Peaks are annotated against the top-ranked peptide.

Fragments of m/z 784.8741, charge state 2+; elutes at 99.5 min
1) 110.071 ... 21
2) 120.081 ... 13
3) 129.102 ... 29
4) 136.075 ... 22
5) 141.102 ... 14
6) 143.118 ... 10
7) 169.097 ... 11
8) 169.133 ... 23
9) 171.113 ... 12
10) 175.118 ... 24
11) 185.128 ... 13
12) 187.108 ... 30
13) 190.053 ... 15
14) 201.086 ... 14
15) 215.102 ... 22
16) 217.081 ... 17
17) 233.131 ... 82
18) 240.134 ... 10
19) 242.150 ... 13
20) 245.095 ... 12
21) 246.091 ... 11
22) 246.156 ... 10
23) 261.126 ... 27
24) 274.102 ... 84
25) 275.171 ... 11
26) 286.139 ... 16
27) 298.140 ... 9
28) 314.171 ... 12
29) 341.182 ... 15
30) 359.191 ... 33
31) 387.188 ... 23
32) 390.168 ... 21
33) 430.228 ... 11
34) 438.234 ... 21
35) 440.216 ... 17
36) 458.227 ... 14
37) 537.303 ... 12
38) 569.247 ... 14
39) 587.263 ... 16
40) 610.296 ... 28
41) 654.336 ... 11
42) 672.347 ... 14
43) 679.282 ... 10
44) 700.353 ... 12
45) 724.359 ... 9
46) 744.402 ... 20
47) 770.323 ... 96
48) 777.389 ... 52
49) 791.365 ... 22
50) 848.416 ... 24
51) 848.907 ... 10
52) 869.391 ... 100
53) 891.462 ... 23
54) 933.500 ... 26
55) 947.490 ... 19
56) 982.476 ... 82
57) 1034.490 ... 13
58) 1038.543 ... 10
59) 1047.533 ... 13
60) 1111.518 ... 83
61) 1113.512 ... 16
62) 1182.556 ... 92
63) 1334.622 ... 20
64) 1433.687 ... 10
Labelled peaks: 175.118 [y1+], 610.296 [y5+], 770.323 [y6+], 869.391 [y7+], 982.476 [y8+], 1111.518 [y9+], 1182.556 [y10+], 217.081 [b2+], 274.102 [b3+], 387.188 [b4+], 458.227 [b5+], 587.263 [b6+], 700.353 [b7+], 440.216 [b5-H2O+], 359.191 [a4+], 430.228 [a5+], 143.118 [int GL-CO], 171.113 [int GL], 185.128 [int LA], 201.086 [int AE], 242.150 [int GLA], 286.139 [int DGL], 314.171 [int LAE], 120.081 [immonium F]
Likeliest peptide: TDGLAELVC[+57.0215]SNSFR
Estimated probability: 99%
Next best: none found
Modified residues: carbamidomethylation on C9
Calculated monoisotopic mass: 1567.7301 Da
Share of listed intensity explained: 52%
Cleavages seen: 9 of 13
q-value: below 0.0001
Measured neutral mass: 1567.734 Da
Looks chimeric with: M[+15.9949]IEAPILHVNGDDPEAVVYGAK, charge 3, m/z 785.40; its peaks: 261.126 [b2+], 275.171 [y3+], 390.168 [b3+], 438.234 [y4+], 537.303 [y5+], 933.500 [y9+], 1334.622 [y13+], 1433.687 [y14+]

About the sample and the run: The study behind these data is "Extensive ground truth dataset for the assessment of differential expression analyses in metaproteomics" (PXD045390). The protease used was trypsin. Instrument: Orbitrap Exploris 480; fragmentation: HCD.